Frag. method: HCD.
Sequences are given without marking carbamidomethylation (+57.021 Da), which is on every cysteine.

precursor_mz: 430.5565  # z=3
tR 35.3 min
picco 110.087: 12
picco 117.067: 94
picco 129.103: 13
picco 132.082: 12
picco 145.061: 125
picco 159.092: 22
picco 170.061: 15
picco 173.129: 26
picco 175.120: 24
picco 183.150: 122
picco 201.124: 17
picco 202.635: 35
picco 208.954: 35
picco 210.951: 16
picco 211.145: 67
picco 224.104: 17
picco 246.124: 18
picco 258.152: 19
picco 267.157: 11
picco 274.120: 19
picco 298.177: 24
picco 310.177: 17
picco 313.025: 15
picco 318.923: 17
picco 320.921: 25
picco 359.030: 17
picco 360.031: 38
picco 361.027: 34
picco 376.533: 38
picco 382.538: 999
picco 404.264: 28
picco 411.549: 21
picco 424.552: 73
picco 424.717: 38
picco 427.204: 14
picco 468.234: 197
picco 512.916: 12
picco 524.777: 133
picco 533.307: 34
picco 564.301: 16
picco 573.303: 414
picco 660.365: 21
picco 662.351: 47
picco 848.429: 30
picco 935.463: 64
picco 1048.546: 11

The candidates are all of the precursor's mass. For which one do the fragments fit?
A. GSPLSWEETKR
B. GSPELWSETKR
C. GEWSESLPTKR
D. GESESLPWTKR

Best fit: A
Counting the matched b and y ions gives 14 for A, 9 for B, 3 for C and 3 for D.

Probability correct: 99%
Peak annotations: 382.538 is y9+++; 573.303 is y9++; 468.234 is y7++; 524.777 is y8++; 145.061 is b2; 183.150 is internal PL-CO; 117.067 is a2; 424.552 is parent-H2O+++; 211.145 is internal PL; 935.463 is y7; 662.351 is y5; 424.717 is y6++; 202.635 is y3++; 533.307 is y4; 848.429 is y6; 404.264 is y3; 173.129 is internal LS-CO; 175.120 is y1; 298.177 is internal SPL; 159.092 is immonium W; 411.549 is y10+++; 258.152 is y4-H2O++; 274.120 is internal SW; 246.124 is internal SW-CO; 201.124 is internal LS; 224.104 is b3-H2O; 564.301 is y9-H2O++; 1048.546 is y8; 267.157 is y4++